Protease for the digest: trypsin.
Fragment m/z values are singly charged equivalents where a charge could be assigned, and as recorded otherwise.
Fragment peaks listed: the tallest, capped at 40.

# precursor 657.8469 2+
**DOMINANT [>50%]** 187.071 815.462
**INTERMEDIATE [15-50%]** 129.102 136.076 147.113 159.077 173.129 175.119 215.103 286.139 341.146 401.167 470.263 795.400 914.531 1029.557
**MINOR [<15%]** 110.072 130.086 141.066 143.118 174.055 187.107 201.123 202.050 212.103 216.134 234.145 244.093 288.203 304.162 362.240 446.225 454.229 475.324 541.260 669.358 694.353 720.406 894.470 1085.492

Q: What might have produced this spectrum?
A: GEVDVPNEISKK
Est. probability: 0.98

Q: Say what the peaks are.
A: 129.102 y1-H2O, 130.086 y1-NH3, 147.113 y1, 159.077 a2, 173.129 internal IS-CO, 187.071 b2, 187.107 internal VD-CO, 201.123 internal IS, 212.103 internal PN, 215.103 internal VD, 216.134 internal SK, 244.093 internal NE, 286.139 b3, 341.146 internal PNE, 362.240 y3, 401.167 b4, 454.229 internal PNEI, 475.324 y4, 541.260 internal PNEIS, 669.358 internal PNEISK, 815.462 y7, 914.531 y8, 1029.557 y9

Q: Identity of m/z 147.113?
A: The ion y1 accounts for m/z 147.113: the last residue (K), charge 1+.

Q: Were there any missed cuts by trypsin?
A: The count is 1, after K11.